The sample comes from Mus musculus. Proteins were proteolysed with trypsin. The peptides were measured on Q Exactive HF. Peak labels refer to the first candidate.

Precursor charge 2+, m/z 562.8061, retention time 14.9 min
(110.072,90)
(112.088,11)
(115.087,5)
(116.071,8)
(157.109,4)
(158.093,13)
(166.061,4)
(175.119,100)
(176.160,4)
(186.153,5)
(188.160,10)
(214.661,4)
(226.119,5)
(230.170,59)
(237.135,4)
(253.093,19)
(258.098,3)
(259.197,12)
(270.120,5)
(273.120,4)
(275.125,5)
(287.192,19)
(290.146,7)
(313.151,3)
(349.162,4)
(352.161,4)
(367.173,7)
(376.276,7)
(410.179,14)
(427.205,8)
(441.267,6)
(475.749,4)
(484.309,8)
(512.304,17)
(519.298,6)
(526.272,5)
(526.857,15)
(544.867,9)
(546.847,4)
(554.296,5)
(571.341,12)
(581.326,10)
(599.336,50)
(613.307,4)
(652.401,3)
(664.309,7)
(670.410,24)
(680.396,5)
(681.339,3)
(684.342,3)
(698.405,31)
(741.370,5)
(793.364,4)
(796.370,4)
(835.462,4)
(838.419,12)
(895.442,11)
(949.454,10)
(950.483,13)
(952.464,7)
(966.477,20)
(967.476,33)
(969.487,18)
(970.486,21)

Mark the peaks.
mz,ion
175.119,y1
110.072,Imm-H
230.170,cleaved tag
599.336,b5
698.405,b6
670.410,a6
287.192,b1
253.093,internal HD
512.304,b4
410.179,y3-NH3
950.483,b8
158.093,y1-NH3
571.341,a5
838.419,y8
259.197,a1
112.088,Imm-R-NH3
581.326,b5-H2O
484.309,a4
427.205,y3
290.146,y2
441.267,b3
680.396,b6-H2O
226.119,internal PGA
741.370,y7
554.296,parent-NH3++
526.272,y4
273.120,y2-NH3
352.161,internal VHD
237.135,internal VH
157.109,y1-H2O
835.462,b7
613.307,y5
475.749,b8++
684.342,y6
313.151,internal PGAS

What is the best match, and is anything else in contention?
1. [+229.1629]-GPGASVHDR: near certain

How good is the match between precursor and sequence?
The deviation from the calculated m/z of 562.8041 is +3.5 ppm.